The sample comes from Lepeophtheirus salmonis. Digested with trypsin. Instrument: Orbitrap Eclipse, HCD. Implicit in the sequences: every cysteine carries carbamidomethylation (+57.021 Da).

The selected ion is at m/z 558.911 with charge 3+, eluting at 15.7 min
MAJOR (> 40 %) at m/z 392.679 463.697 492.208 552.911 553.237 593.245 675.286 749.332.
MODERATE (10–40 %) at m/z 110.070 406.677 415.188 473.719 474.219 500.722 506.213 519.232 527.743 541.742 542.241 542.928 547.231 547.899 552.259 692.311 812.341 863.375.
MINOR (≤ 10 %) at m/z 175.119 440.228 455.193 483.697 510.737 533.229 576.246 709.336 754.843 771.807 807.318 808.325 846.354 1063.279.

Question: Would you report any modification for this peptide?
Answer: No, nothing to report.

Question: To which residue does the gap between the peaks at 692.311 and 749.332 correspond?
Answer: A difference of 57.021 is observed; it matches glycine (G), residue mass 57.021.

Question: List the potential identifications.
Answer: ARTCADHNGVSGNCR
Estimated confidence: 99%

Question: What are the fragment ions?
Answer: 175.119 -> y1, 506.213 -> y4, 593.245 -> y5, 692.311 -> y6, 749.332 -> y7, 863.375 -> y8, 500.722 -> y9^2, 675.286 -> b6, 812.341 -> b7, 406.677 -> b7^2, 463.697 -> b8^2, 492.208 -> b9^2, 541.742 -> b10^2, 846.354 -> y8-NH3, 483.697 -> b9-NH3^2, 533.229 -> b10-NH3^2, 552.911 -> precursor-H2O^3, 553.237 -> precursor-NH3^3, 110.070 -> H immonium, 542.241 -> b10^2 13C